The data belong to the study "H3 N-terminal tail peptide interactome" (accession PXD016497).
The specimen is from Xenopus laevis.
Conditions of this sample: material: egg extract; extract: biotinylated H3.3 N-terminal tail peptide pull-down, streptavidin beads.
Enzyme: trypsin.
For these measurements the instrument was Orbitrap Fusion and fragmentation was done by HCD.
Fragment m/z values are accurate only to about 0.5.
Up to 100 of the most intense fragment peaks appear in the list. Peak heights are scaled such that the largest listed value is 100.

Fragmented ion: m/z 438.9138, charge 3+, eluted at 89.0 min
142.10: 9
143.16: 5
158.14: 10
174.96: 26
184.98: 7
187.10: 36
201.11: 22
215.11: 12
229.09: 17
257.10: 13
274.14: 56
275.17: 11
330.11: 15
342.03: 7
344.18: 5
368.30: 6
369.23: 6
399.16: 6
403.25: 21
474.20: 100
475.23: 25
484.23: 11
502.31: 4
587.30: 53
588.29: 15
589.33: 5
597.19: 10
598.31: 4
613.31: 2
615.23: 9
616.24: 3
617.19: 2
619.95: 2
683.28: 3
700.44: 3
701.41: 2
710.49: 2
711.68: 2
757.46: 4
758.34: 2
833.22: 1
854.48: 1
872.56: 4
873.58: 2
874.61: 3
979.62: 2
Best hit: TLDLDGIIAEVR 99%
Molecular formula: C57H99N15O20
Monoisotopic mass: 1313.7191 Da
Precursor mass error: +0.4 ppm
Backbone bonds with an ion: 10 of 11
Protein match: Keratin, type II cytoskeletal 8 (krt8.L, A0A974DRN8)
Species: Xenopus laevis
Measured neutral mass: 1313.720 Da
Explained peaks:
mz,ion
158.14,y1-NH3
174.96,y1
187.10,a2
215.11,b2
257.10,y2-NH3
274.14,y2
330.11,b3
403.25,y3
474.20,y4
475.23,y4 13C
484.23,y9-H2O(2+)
587.30,y5
588.29,y5 13C
597.19,b6-H2O
615.23,b6
616.24,b6 13C
700.44,y6
757.46,y7
758.34,y7 13C
872.56,y8
873.58,y8 13C